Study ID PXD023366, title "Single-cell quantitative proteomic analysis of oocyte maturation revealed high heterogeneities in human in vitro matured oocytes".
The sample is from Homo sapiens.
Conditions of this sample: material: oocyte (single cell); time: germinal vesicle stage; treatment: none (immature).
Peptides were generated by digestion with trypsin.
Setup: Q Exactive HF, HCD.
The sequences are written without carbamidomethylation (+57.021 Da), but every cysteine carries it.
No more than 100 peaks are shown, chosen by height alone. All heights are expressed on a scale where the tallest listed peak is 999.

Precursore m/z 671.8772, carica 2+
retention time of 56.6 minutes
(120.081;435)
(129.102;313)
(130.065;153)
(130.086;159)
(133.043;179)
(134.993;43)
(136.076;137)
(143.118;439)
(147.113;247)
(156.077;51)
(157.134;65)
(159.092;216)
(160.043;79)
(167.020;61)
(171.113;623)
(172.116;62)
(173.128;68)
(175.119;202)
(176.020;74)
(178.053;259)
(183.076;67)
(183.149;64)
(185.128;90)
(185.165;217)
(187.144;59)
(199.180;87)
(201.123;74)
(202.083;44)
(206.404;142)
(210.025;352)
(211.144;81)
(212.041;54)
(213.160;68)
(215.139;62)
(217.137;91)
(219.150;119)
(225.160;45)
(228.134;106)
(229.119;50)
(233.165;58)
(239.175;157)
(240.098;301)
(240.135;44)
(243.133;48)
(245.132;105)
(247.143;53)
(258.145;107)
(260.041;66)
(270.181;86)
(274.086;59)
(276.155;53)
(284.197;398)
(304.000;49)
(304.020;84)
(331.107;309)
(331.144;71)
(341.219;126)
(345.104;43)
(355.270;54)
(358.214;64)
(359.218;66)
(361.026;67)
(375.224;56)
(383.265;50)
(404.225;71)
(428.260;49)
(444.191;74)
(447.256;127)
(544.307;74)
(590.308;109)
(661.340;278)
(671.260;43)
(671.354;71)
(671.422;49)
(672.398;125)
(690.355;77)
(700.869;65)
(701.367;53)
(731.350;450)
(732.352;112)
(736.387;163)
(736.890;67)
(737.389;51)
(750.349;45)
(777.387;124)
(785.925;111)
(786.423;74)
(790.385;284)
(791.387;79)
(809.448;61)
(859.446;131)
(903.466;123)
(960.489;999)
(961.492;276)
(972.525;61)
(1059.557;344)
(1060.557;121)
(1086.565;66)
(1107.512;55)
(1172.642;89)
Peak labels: 960.489 (y8); 171.113 (b2); 143.118 (a2); 284.197 (b3); 1059.557 (y9); 790.385 (y6); 661.340 (y5); 961.492 (y8 M+1); 159.092 (Imm-W); 175.119 (y1); 341.219 (internal ALVG); 903.466 (y7); 1060.557 (y9 M+1); 590.308 (y4); 1172.642 (y10); 270.181 (internal LVG); 791.387 (y6 M+1); 404.225 (y3); 172.116 (b2 M+1); 355.270 (a4); 383.265 (b4)
Ranking: {"VALVGLEAWTQR": "near certain"}
Formula: C61H99N17O17
Theoretical neutral mass: 1341.7405 Da
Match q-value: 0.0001
Source protein: Disintegrin and metalloproteinase domain-containing protein 15 (ADAM15, Q13444)
Residues: 257-268
Organism: Homo sapiens
Order not fixed by the main ion series: V1-A2, T10-Q11